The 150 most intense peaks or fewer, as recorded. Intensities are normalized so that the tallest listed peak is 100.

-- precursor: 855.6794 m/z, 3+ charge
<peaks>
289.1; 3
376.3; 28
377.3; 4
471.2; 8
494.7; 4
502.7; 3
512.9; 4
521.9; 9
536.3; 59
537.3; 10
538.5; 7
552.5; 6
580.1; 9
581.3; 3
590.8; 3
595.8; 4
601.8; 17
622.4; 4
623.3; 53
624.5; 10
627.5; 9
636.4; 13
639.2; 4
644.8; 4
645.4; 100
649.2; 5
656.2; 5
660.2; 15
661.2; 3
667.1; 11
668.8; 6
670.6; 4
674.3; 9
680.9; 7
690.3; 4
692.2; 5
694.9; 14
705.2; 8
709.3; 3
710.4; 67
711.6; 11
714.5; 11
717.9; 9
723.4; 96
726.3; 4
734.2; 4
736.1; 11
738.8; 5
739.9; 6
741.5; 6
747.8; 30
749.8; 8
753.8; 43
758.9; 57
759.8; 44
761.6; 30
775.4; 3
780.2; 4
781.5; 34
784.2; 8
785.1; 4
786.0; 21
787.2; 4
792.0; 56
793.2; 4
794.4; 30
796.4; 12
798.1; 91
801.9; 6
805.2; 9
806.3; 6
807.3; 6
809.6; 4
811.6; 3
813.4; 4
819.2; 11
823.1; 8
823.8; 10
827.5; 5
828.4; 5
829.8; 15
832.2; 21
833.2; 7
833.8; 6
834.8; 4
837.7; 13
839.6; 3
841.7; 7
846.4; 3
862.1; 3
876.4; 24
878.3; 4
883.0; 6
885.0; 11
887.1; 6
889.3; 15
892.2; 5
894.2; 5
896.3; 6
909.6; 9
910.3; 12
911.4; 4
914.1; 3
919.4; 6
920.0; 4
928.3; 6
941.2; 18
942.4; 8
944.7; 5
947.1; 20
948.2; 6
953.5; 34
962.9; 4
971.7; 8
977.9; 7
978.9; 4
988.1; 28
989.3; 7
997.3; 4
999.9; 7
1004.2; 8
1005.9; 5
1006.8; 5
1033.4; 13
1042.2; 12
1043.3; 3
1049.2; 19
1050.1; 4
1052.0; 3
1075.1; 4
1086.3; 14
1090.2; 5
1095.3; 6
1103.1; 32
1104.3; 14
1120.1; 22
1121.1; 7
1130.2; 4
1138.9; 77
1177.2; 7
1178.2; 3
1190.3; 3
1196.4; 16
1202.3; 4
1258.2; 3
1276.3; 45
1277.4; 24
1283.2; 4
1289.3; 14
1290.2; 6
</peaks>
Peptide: [Acetyl]-MDPNC[Carbamidomethyl]SC[Carbamidomethyl]AAAGVSC[Carbamidomethyl]TC[Carbamidomethyl]ASSC[Carbamidomethyl]K[TMT6plex] (confidence 99%)
Molecular formula: C94[13C]4H162N29[15N]O38S6; Monoisotopic mass: 2564.0095 Da; Mass error: +2.7 ppm; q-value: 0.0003; Source protein: Metallothionein-1G (MT1G, P13640); Residues the ladder does not order: P3-N4
Annotated peaks:
- y9++, 645.4
- y11++, 723.4
- y19++, 1138.9
- y4+, 710.4
- y2+, 536.3
- y12++, 758.9
- y3+, 623.3
- b12+, 1276.3
- y16++, 953.5
- y5+, 781.5
- y13++, 794.4
- y1+, 376.3
- b12+ iso1, 1277.4
- b9+, 1049.2
- y6+, 941.2
- y8++, 601.8
- y20++, 1196.4
- b7-H2O+, 889.3
- y14++, 829.8
- b5+, 660.2
- y10++, 694.9
- y9+, 1289.3
- b20-H2O++, 1086.3
- y17++, 1033.4
- y15++, 910.3
- y11-H2O++, 714.5
- y3+ iso1, 624.5
- y2+ iso1, 537.3
- y7++, 521.9
- y6+ iso1, 942.4
- y9+ iso1, 1290.2
- b9+ iso1, 1050.1
- y1+ iso1, 377.3
- b2+, 289.1
- b5+ iso1, 661.2

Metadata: Source species: Homo sapiens. The sample: run type: fraction series; material: hiPSC-derived pancreatic endocrine cells and adult pancreatic islets (mixed in TMT pool); extract: basic pH reversed-phase peptide fraction. The proteins underwent trypsin digestion. How were the spectra acquired? On Orbitrap Fusion, using CID. Fragment masses are of low resolution, good to about 0.5 m/z.